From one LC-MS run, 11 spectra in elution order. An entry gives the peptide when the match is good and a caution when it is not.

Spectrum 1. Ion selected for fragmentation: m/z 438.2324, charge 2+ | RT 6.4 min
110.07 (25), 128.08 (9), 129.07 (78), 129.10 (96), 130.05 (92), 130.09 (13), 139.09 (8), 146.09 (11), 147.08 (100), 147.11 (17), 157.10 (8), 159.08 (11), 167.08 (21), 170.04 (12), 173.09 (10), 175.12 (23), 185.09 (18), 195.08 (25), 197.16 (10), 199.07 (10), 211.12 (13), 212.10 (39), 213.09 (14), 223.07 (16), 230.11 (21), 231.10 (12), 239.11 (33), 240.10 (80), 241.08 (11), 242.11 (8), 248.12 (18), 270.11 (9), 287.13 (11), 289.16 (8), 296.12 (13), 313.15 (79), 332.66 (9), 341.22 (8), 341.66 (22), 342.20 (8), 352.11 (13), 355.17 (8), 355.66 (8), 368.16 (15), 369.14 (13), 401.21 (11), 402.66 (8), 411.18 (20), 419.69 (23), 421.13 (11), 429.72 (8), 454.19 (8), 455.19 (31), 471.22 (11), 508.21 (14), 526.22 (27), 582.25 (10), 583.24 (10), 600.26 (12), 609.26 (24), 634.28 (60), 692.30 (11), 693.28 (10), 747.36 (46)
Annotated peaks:
y1 +R: 175.12
y2 +N: 289.16
y5 +SEE: 634.28
y6 +L: 747.36
precursor-NH3^2: 429.72
Putative peptide: KLSEENR
Certainty: moderate, 70%

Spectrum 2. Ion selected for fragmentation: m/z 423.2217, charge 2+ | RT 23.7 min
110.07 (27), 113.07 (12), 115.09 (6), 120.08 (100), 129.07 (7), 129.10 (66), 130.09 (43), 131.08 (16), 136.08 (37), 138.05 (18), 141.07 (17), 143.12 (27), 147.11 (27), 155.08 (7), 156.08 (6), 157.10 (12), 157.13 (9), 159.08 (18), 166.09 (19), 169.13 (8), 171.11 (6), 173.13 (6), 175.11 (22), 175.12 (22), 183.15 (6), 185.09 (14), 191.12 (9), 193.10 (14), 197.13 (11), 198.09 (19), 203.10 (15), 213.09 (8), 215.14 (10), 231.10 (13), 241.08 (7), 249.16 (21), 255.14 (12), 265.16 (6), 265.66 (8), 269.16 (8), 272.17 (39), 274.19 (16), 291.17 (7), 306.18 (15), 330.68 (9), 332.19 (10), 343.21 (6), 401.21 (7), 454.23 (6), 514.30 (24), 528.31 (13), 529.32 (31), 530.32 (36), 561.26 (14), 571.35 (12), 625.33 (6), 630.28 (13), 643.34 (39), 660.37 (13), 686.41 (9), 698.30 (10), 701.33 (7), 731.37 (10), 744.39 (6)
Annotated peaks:
y1 +R: 175.12
y2 +P: 272.17
y3 +E: 401.21
y4 +I: 514.30
y5 +E: 643.34
y6 +T: 744.39
b2 +TT: 203.10
y2-NH3: 255.14
y5-H2O: 625.33
b2-H2O: 185.09
a2: 175.11
Putative peptide: TTEIEPR
Certainty: very strong, 99%

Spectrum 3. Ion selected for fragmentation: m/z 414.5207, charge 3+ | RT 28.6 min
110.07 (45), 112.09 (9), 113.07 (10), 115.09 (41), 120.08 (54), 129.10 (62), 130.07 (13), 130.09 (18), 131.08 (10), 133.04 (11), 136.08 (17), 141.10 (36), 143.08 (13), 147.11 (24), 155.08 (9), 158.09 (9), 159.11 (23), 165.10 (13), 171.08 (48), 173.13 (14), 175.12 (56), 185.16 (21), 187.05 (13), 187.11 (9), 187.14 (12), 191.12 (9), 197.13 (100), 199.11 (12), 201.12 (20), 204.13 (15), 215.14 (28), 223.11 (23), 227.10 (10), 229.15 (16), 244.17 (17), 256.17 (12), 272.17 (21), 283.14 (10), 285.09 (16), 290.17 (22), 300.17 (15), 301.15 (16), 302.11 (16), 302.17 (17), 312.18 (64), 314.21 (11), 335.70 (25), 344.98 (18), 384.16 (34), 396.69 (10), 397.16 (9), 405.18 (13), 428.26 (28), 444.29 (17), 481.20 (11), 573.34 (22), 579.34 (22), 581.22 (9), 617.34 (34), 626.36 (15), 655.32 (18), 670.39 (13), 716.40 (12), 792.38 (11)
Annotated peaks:
y1 +R: 175.12
y2 +H: 312.18
y5 +DID: 655.32
y6 +H: 792.38
y6^2: 396.69
b2 +AA: 143.08
y1-NH3: 158.09
a2: 115.09
internal HDID: 481.20
imm(H): 110.07
imm(R-NH3): 112.09
imm(F): 120.08
imm(C(cam)): 133.04
Putative peptide: AAFC(cam)HDIDHR
Certainty: very strong, 98%

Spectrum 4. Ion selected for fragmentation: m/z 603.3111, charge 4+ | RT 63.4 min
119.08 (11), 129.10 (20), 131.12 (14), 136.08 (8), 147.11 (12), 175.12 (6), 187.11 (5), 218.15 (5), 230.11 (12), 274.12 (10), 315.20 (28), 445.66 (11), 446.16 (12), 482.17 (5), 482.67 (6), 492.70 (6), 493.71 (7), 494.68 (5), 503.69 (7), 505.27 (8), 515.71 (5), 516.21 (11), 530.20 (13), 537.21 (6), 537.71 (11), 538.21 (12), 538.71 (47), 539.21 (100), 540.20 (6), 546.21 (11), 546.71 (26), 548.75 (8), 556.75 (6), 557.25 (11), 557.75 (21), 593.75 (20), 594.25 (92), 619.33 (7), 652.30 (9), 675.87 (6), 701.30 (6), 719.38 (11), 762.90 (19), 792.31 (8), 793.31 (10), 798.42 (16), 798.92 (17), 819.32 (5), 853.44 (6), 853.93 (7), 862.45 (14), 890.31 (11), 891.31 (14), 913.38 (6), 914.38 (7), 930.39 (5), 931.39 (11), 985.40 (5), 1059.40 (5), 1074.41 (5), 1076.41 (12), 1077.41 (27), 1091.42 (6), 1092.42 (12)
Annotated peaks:
y1 +R: 175.12
y7: 853.44
y8^2 +R: 505.27
y10^2 +ID: 619.33
y11^2 +L: 675.87
y12^2 +S: 719.38
y13^2 +S: 762.90
y14^2 +A: 798.42
y15^2 +Q: 862.45
b2 +TQ: 230.11
y15-NH3^2: 853.93
y14^2 isotope: 798.92
Putative peptide: TQAQ(deam)TRQASSLIDRPAPHFER
Certainty: moderate, 70%
Runners-up: TQ(deam)AQTRQASSLIDRPAPHFER - very weak, 10%; TQAQTRQ(deam)ASSLIDRPAPHFER - very weak, 5%

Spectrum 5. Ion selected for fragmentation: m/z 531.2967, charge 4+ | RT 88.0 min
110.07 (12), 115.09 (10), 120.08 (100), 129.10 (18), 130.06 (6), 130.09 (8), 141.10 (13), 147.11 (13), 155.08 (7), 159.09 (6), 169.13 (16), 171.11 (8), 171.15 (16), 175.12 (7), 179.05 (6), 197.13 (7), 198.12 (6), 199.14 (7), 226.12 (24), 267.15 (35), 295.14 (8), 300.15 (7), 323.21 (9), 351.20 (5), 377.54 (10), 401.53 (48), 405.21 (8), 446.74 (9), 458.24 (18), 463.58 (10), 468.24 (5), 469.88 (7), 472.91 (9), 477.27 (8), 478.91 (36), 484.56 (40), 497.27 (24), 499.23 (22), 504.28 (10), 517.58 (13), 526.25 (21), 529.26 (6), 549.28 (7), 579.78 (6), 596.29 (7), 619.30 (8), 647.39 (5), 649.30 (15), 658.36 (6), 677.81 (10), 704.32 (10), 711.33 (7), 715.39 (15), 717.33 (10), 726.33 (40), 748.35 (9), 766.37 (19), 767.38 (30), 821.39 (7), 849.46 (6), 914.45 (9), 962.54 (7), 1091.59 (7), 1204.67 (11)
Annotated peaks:
y1 +K: 147.11
y5: 647.39
y7 +SD: 849.46
y8 +L: 962.54
y9 +E: 1091.59
y10 +L: 1204.67
y12^2 +PQ: 715.39
y12^3: 477.27
b2 +VV: 199.14
b6: 497.27
y1-H2O: 129.10
y1-NH3: 130.09
y11-NH3^2: 658.36
a2: 171.15
imm(H): 110.07
Putative peptide: VVGSPGPVPQLELSDHHLLK
Certainty: strong, 90%

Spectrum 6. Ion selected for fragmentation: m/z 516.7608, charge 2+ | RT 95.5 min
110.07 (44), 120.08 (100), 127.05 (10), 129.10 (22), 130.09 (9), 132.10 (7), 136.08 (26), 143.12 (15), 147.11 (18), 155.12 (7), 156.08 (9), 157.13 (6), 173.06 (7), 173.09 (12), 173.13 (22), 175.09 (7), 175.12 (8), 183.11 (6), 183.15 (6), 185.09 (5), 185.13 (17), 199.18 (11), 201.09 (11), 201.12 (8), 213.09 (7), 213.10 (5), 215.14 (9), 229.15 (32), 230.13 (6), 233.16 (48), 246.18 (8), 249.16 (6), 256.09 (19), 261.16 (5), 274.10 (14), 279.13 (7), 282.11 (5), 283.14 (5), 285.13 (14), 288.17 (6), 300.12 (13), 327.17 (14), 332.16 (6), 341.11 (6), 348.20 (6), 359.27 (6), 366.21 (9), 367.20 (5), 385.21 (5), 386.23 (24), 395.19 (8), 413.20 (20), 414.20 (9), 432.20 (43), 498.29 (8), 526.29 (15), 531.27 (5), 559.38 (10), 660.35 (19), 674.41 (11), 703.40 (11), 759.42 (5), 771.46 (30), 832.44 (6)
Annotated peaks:
y1 +L: 132.10
y2 +P: 229.15
y3 +H: 366.21
y5 +FF: 660.35
y6 +V: 759.42
b2 +GD: 173.06
b3 +T: 274.10
y3-H2O: 348.20
b3-H2O: 256.09
internal FFH: 432.20
internal VFFH: 531.27
imm(H): 110.07
imm(F): 120.08
Putative peptide: GDTVFFHPL
Certainty: very strong, 99%

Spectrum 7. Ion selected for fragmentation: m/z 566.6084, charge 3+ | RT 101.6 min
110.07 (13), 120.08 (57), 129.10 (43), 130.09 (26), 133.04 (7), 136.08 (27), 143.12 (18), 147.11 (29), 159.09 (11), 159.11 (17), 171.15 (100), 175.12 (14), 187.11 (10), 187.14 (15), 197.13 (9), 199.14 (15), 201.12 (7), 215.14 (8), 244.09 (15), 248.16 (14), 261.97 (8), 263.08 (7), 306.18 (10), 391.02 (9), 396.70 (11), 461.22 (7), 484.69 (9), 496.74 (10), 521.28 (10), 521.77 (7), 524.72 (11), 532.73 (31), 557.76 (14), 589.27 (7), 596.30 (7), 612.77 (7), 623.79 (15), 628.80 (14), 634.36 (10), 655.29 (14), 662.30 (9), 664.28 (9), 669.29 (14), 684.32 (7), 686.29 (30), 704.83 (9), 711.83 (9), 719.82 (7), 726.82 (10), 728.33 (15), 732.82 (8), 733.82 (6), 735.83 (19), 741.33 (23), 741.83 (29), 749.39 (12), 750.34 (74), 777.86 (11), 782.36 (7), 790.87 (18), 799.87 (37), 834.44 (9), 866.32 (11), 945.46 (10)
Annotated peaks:
y1 +K: 147.11
y2 +T: 248.16
y4 +C(cam)L: 521.28
y5 +L: 634.36
y6 +D: 749.39
y10^2: 628.80
y12^2 +NE: 750.34
y13^2 +V: 799.87
b2 +VV: 199.14
y1-H2O: 129.10
y1-NH3: 130.09
y11-H2O^2: 684.32
y12-H2O^2: 741.33
y12-NH3^2: 741.83
y13-H2O^2: 790.87
a2: 171.15
imm(C(cam)): 133.04
Putative peptide: VVNEINIEDLC(cam)LTK and a calcium ion in place of two protons (+37.947 Da), position not fixed by the fragments
Certainty: strong, 90%

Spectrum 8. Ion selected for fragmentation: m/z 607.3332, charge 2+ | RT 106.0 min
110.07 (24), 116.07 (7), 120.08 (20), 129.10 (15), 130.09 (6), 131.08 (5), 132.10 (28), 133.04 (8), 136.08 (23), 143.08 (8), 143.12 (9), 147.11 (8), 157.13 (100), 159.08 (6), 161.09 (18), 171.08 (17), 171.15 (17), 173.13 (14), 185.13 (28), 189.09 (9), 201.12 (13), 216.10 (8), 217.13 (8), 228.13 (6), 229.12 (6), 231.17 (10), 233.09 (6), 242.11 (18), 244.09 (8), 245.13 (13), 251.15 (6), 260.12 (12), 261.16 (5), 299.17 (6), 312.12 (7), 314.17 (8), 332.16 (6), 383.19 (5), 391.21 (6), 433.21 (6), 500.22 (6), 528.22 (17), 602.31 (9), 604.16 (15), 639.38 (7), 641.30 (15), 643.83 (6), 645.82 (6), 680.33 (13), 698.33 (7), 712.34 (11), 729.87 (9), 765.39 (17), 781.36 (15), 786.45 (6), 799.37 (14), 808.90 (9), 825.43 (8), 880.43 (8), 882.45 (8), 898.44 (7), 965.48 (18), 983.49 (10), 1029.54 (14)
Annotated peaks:
y1 +L: 132.10
y2 +V: 231.17
y6: 639.38
y7 +F: 786.45
y9 +NE: 1029.54
b2 +AL: 185.13
b3 +N: 299.17
b6 +EFH: 712.34
b7 +L: 825.43
b8 +G: 882.45
b9 +T: 983.49
b9-H2O: 965.48
a2: 157.13
internal NEFH: 528.22
imm(H): 110.07
imm(F): 120.08
Putative peptide: ALNEFHLGTVL
Certainty: very strong, 99%

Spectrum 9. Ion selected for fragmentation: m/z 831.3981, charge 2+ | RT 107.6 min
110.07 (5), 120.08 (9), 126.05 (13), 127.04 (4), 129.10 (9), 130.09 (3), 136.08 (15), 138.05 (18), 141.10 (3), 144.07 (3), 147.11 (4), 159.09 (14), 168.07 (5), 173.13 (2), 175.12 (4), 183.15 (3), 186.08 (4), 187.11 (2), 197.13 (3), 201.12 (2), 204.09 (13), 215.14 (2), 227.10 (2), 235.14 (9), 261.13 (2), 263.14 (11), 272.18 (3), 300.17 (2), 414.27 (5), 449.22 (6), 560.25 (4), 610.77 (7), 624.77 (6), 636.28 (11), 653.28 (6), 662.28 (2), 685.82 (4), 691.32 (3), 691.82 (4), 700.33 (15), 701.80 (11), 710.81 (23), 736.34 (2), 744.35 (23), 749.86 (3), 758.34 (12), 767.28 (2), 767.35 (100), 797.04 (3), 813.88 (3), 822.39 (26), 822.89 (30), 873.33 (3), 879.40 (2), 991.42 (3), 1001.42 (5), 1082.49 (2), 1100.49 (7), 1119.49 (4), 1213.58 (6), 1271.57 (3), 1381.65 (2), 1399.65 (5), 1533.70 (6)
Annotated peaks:
y1 +K: 147.11
y4 +GPL: 414.27
y8: 1001.42
y9 +V: 1100.49
y10 +L: 1213.58
y11 +W: 1399.65
y11^2: 700.33
y12^2 +V: 749.86
b2 +YV: 263.14
b3 +W: 449.22
b7: 991.42
b8 +Q: 1119.49
y1-H2O: 129.10
y1-NH3: 130.09
y9-H2O: 1082.49
y11-H2O: 1381.65
y11-H2O^2: 691.32
y11-NH3^2: 691.82
a2: 235.14
precursor-H2O^2: 822.39
precursor-NH3^2: 822.89
imm(Y): 136.08
imm(W): 159.09
Putative peptide: YVWLVYEQEGPLK, carrying a calcium ion in place of two protons (+37.947 Da) at an undetermined site
Certainty: strong, 90%

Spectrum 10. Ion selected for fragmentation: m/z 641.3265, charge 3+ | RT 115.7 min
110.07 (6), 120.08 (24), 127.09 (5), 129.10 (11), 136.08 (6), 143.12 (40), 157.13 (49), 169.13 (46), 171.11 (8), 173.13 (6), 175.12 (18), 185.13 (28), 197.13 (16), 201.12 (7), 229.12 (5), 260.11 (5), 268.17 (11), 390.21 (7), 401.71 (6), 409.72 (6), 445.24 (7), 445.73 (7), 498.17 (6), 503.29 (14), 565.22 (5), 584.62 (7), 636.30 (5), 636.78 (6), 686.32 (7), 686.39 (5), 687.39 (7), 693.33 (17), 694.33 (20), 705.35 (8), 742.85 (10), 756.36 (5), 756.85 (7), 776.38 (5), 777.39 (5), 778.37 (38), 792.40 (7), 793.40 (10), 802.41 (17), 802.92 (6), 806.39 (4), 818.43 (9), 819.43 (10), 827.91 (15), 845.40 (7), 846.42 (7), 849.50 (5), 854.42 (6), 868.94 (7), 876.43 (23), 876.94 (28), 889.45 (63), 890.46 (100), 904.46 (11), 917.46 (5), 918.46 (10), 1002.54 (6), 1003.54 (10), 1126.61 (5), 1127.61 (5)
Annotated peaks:
y1 +R: 175.12
y4 +SGA: 390.21
y5 +L: 503.29
y7 +SD: 705.35
y8 +P: 802.41
y8^2: 401.71
y12^2: 636.78
y13^2 +V: 686.32
y14^2 +L: 742.85
y15^2 +A: 778.37
y16^2 +V: 827.91
y17^2 +P: 876.43
y17^3: 584.62
b2 +GL: 171.11
b3 +P: 268.17
a2: 143.12
y17^2 isotope: 876.94
Putative peptide: GLPVALVTSMEPSDLSGAR and a sodium ion in place of a proton (+21.982 Da), position not fixed by the fragments
Certainty: strong, 90%

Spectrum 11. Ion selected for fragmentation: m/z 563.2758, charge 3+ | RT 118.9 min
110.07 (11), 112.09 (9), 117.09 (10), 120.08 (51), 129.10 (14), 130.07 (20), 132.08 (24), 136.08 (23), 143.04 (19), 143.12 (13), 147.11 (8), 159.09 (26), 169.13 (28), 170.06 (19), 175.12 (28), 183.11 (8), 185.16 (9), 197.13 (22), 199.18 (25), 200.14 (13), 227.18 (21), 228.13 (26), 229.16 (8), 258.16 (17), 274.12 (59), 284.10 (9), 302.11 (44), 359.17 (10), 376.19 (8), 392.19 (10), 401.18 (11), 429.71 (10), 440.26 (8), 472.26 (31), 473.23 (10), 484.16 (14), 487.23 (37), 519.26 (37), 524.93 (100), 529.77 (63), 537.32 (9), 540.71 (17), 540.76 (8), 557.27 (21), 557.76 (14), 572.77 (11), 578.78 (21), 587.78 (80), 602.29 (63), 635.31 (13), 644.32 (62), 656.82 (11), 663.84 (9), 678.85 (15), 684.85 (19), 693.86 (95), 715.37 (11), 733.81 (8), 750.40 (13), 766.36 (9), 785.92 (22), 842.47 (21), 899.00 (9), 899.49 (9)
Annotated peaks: -
Putative peptide: no peptide assigned

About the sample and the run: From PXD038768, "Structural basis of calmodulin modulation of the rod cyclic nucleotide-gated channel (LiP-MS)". The sample derives from Bos taurus. Limited proteolysis coupled to mass spectrometry (LiP-MS) was used to map structural changes in the rod cyclic nucleotide-gated channel when it binds calmodulin, directly in native bovine rod outer segment membranes. Membrane suspensions were incubated with increasing amounts of calmodulin (0-3 ug) and briefly digested with proteinase K (LiP), or mock-treated with water as trypsin-only controls, in quadruplicates. Sample conditions: material: rod outer segment membranes. Digestion protease: trypsin. Spectra were recorded on Orbitrap Exploris 480 using HCD fragmentation.